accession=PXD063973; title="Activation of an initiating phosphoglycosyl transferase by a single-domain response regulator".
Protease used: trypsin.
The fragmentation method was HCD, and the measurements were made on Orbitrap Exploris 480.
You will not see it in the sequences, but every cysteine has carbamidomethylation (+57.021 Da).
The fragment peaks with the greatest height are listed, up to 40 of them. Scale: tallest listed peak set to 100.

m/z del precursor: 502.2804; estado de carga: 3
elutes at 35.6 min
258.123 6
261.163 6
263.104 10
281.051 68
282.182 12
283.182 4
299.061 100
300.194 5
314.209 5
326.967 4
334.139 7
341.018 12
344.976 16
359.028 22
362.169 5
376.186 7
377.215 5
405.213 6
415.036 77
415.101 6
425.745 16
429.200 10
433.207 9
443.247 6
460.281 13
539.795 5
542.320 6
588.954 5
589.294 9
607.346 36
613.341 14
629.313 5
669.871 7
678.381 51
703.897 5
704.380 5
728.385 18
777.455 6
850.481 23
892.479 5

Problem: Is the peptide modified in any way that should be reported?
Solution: No.

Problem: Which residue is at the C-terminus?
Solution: K, lysine.

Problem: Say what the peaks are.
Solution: y4 460.281 | y5 +F 607.346 | y6 +A 678.381 | y7 +V 777.455 | y8 +D 892.479 | b3 +VSL 300.194 | b5 +LE 542.320 | b7 +AD 728.385 | y4-NH3 443.247 | b3-H2O 282.182 | int SLL 314.209 | int AFD 334.139 | int FDV 362.169 | int LEAD 429.200 | int DVAF 433.207

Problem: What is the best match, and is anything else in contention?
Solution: VSLLEADVAFDVVK (confidence 0.99)

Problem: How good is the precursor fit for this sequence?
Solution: Theoretical m/z = 502.2801, thus error = +0.6 ppm.